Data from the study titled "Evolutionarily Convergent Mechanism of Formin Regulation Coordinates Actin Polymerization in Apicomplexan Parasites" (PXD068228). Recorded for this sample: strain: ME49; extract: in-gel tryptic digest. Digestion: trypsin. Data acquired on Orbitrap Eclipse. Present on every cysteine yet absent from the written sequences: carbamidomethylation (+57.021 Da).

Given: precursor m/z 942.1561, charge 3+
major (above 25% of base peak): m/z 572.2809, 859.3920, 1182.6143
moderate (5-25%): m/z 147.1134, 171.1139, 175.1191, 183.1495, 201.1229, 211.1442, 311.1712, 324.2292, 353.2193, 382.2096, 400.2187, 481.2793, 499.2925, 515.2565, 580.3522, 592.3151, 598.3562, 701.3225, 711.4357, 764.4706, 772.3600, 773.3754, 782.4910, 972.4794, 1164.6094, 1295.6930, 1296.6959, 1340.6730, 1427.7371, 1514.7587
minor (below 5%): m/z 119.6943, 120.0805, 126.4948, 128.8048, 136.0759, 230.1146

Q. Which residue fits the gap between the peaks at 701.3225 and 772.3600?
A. The separation is 71.0375, consistent with alanine (A) at residue mass 71.0371.

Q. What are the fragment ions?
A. y1 +R = 175.1191, y4 +PQD = 515.2565, y5 +G = 572.2809, y6 +E = 701.3225, y7 +A = 772.3600, y8 +S = 859.3920, y9 +L = 972.4794, y11 +PL = 1182.6143, y12 +L = 1295.6930, b2 +AV = 171.1139, b4 +QT = 400.2187, b5 +V = 499.2925, b6 +V = 598.3562, b7 +L = 711.4357, b8 +A = 782.4910, y11-H2O = 1164.6094, b4-H2O = 382.2096, b5-H2O = 481.2793, b6-H2O = 580.3522, b8-H2O = 764.4706, LP-CO internal = 183.1495, TV internal = 201.1229, LP internal = 211.1442, QT internal = 230.1146, LPL internal = 324.2292, y12+i = 1296.6959

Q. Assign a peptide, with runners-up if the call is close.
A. AVQTVVLAGGGEQTSMLPLLSAEGPQDR
Probability correct: 99%

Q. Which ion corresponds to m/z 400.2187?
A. Assignment for m/z 400.2187: b4, i.e. the first 4 residues (AVQT), charge 1+.

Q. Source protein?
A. RNA recognition motif-containing protein (TGME49_265250, S8EZA8), residues 1111 to 1138.

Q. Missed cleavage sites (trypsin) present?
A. Missed cleavages: none.

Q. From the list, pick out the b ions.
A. b2, b4, b5, b6, b7 and b8.